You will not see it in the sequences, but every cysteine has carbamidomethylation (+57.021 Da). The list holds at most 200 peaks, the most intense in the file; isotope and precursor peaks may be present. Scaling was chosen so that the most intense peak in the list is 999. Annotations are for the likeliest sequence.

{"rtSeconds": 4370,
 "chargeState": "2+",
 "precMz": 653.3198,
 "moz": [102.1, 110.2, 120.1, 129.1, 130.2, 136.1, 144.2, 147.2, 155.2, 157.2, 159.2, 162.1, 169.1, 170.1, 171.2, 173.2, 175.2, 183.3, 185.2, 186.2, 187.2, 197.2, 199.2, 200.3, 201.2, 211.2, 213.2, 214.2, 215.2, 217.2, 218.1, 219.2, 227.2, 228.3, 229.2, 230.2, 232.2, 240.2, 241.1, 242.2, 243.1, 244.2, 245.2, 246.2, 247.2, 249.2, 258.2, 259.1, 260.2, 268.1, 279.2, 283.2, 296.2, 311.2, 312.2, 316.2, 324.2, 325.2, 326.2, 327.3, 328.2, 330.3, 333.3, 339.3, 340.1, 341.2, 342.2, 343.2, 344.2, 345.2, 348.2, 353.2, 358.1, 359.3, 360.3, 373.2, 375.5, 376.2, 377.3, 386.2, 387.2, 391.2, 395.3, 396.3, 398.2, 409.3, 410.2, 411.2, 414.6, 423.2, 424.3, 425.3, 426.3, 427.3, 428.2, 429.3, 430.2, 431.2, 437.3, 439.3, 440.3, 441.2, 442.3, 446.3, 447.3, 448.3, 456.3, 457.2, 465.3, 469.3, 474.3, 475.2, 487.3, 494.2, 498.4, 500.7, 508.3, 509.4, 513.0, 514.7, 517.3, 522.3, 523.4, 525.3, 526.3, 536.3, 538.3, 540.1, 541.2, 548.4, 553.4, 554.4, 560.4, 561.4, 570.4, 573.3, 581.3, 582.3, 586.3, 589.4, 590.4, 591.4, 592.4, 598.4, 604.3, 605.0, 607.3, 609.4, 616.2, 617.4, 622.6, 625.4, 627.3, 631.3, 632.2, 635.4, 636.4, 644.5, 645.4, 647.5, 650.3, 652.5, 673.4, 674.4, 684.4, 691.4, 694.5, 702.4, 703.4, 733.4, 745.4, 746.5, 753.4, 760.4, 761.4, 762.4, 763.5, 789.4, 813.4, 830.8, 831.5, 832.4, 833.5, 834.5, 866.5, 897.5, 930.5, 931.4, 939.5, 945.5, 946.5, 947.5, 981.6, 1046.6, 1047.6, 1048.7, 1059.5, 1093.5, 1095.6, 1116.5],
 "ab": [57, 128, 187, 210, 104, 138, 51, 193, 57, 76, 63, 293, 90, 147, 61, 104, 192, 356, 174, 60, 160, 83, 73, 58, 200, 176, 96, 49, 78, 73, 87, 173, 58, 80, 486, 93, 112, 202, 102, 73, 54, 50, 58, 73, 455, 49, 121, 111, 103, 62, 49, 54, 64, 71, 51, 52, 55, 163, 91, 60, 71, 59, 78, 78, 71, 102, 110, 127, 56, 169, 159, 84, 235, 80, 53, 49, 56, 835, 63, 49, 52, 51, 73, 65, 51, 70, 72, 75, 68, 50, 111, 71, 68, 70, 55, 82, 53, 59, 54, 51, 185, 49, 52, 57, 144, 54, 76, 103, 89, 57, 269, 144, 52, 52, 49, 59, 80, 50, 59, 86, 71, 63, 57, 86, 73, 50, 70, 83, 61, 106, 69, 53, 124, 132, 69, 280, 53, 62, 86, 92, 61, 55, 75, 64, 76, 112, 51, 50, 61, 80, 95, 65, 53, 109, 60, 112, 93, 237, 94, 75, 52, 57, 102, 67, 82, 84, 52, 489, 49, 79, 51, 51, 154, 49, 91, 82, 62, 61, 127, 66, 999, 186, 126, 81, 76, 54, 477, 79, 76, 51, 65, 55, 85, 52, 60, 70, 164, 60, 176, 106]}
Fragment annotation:
m/z 175.2: y1
m/z 232.2: y2
m/z 345.2: y3
m/z 474.3: y4
m/z 573.3: y5
m/z 702.4: y6
m/z 831.5: y7
m/z 930.5: y8
m/z 1059.5: y9
m/z 1116.5: y10
m/z 247.2: b2
m/z 376.2: b3
m/z 475.2: b4
m/z 604.3: b5
m/z 733.4: b6
m/z 157.2: y1-H2O
m/z 328.2: y3-NH3
m/z 456.3: y4-H2O
m/z 684.4: y6-H2O
m/z 813.4: y7-H2O
m/z 229.2: b2-H2O
m/z 358.1: b3-H2O
m/z 586.3: b5-H2O
m/z 162.1: a1
m/z 219.2: a2
m/z 348.2: a3
m/z 447.3: a4
m/z 457.2: b4-H2O or y4-NH3
m/z 644.5: parent-H2O^2
m/z 120.1: imm. F
m/z 359.3: b3-H2O iso1
m/z 377.3: b3 iso1
m/z 703.4: y6 iso1
m/z 931.4: y8 iso1
Peptide: (+42.01)-FGEVEEVELGR, 80%

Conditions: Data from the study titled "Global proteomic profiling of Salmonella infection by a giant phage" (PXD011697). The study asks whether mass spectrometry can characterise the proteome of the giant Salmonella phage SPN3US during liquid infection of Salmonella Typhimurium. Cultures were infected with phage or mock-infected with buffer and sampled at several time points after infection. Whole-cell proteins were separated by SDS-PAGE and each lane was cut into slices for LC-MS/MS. Experimental condition: organism: Salmonella enterica serovar Typhimurium; material: cells; medium: M9CA medium with glucose. Proteolytic enzyme: trypsin. Spectra from Orbitrap Fusion Lumos. Fragment tolerance: 0.5 m/z.